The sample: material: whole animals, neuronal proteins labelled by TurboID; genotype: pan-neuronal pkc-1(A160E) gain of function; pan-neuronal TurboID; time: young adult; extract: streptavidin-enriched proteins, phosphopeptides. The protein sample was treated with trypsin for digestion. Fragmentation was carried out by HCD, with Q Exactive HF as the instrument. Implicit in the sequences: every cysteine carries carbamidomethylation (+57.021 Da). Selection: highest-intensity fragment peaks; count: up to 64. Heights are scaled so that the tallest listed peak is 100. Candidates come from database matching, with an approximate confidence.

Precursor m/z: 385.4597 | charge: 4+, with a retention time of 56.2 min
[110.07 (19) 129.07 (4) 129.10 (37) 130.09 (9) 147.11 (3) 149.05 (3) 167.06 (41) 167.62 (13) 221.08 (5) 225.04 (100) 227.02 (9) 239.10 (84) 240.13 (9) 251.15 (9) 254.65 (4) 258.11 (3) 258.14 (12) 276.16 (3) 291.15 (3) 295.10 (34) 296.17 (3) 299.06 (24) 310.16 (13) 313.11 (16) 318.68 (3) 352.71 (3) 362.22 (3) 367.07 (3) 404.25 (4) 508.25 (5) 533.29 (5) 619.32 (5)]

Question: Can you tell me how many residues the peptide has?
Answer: It has 12 residues.

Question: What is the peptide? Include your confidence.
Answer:
1. KLHEQLEQEKEK (high)

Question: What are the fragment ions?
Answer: y1 = 147.11; y2 = 276.16; y3 = 404.25; y4 = 533.29; b4++ = 254.65; b5++ = 318.68; y1-H2O = 129.10; y1-NH3 = 130.09; y2-H2O = 258.14; b3-NH3 = 362.22; b5-NH3 = 619.32; b5-NH3++ = 310.16; imm H = 110.07

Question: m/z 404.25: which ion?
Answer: The annotation at m/z 404.25 is y3, which stands for the last 3 residues (KEK), charge 1+.